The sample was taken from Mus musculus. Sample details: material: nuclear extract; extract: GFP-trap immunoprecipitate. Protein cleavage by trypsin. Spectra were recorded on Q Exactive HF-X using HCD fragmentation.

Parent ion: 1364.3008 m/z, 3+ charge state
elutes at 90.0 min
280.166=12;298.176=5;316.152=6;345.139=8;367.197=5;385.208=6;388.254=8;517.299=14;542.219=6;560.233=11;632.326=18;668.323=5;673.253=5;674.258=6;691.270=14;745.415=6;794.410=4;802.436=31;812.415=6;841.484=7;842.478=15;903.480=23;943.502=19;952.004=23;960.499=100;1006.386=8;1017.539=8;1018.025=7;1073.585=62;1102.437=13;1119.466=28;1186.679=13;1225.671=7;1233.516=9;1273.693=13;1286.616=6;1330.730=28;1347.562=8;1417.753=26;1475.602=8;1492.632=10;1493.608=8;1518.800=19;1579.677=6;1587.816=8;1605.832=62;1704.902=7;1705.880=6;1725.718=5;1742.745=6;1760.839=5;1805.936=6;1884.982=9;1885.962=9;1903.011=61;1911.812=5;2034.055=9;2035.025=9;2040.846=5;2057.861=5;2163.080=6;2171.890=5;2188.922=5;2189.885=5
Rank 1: TNESQMSNNINMQSYSVEMPTVSTSGSIIGTGIDELQK 99%
Modifications: none | Precursor error: -0.3 ppm | Backbone bonds with an ion: 28 of 37 | Protein match: Zinc finger protein 281 (Znf281, Q99LI5) | Species: Mus musculus | Neutral mass: 4089.881 Da
Identified fragments:
m/z 960.499: y9
m/z 1605.832: y16
m/z 1073.585: y10
m/z 1903.011: y19
m/z 802.436: y7
m/z 1119.466: b10
m/z 1330.730: y13
m/z 1417.753: y14
m/z 903.480: y8
m/z 952.004: y19++
m/z 1518.800: y15
m/z 943.502: y19-NH3++
m/z 632.326: y5
m/z 691.270: b6
m/z 517.299: y4
m/z 1102.437: b10-NH3
m/z 1273.693: y12
m/z 1186.679: y11
m/z 280.166: internal PTV-H2O
m/z 560.233: b5
m/z 1492.632: b13
m/z 1233.516: b11
m/z 1885.962: y19-NH3
m/z 2034.055: y20
m/z 1884.982: y19-H2O
m/z 1006.386: b9
m/z 1017.539: y20++
m/z 388.254: y3
m/z 1587.816: y16-H2O
m/z 1475.602: b13-NH3
m/z 345.139: b3
m/z 1704.902: y17
m/z 674.258: b6-NH3
m/z 745.415: y6
m/z 2163.080: y21
m/z 385.208: internal PTVS
m/z 1805.936: y18
m/z 1579.677: b14
m/z 316.152: internal SVE
m/z 542.219: b5-H2O
m/z 1742.745: b15
m/z 298.176: internal PTV
m/z 1911.812: b17-NH3
m/z 2057.861: b18
m/z 2188.922: b19
m/z 673.253: b6-H2O
m/z 1725.718: b15-NH3
m/z 2171.890: b19-NH3
m/z 2040.846: b18-NH3
m/z 794.410: y16-H2O++